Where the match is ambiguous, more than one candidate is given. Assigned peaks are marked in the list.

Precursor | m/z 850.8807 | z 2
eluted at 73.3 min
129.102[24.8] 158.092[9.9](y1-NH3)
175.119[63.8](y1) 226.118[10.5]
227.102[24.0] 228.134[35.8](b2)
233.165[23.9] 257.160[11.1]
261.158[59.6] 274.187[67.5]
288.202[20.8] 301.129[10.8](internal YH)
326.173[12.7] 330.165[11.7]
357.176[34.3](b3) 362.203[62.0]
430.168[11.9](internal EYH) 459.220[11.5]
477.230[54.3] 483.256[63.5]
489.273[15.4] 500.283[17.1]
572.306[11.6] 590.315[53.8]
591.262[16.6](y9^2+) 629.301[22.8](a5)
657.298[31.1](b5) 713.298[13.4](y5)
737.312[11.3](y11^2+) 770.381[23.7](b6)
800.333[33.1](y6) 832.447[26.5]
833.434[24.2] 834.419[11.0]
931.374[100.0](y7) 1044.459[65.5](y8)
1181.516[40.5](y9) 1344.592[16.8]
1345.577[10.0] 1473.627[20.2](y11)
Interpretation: VQEYHIMSSC(+57.02)YQR
Est. probability: 99%
Not ruled out: nothing close
Mods: carbamidomethylation on C10
Monoisotopic mass: 1699.7447 Da
Error: +1.3 ppm
Explained intensity: 46%
Protein match: Fanconi anemia group D2 protein (FANCD2, Q9BXW9)
Species: Homo sapiens
Residues whose order the peaks leave open: V1-Q2, S9-Q12

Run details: The sample was sourced from Homo sapiens. Conditions of this sample: strain: LoVo. The proteins underwent trypsin digestion. Fragmentation | HCD.